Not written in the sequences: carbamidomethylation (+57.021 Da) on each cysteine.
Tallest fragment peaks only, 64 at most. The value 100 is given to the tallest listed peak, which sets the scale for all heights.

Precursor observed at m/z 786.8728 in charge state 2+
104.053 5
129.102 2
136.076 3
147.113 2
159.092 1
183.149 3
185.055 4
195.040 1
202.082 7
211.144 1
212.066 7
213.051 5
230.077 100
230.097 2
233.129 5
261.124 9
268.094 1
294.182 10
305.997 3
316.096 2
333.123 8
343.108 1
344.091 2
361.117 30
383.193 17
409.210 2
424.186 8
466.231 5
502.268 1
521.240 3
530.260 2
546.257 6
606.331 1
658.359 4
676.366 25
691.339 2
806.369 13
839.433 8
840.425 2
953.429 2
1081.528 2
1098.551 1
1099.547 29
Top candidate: DNMIPYYPLGN[Deamidated]FK - 99%
Modified residues: deamidation on N11 | Elemental formula: C74H105N15O21S | Calculated mass: 1571.7330 Da | Mass error: -1.3 ppm | Matched intensity: 86% | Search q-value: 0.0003 | Protein match: Ferredoxin/flavodoxin oxidoreductase,beta subunit (CD630_01170, Q18CK7) | Location: 230-242 | Precursor neutral mass: 1571.731 Da | Order not fixed by the main ion series: D1-N2, P5-Y6, P8-L9
Peaks accounted for: 104.05 [immonium M]; 129.10 [y1-H2O]; 136.08 [immonium Y]; 147.11 [y1]; 183.15 [int IP-CO]; 202.08 [a2]; 211.14 [int IP]; 212.07 [b2-H2O]; 213.05 [b2-NH3]; 230.08 [b2]; 233.13 [int PY-CO]; 261.12 [int PY]; 294.18 [y2]; 333.12 [a3]; 343.11 [b3-H2O]; 344.09 [b3-NH3]; 361.12 [b3]; 383.19 [int PLGN[Deamidated]]; 409.21 [y3]; 424.19 [int PYY]; 466.23 [y4]; 521.24 [int PYYP]; 530.26 [int PLGN[Deamidated]F]; 676.37 [y6]; 839.43 [y7]; 1099.55 [y9]

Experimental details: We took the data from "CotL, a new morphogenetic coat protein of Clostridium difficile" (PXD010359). Species of origin: Clostridioides difficile 630. Experimental condition: strain: 630; material: spores; extract: total spore proteins, urea 8 M. Cleavage enzyme: trypsin. The instrument in this experiment was Q Exactive HF; ions were fragmented by HCD.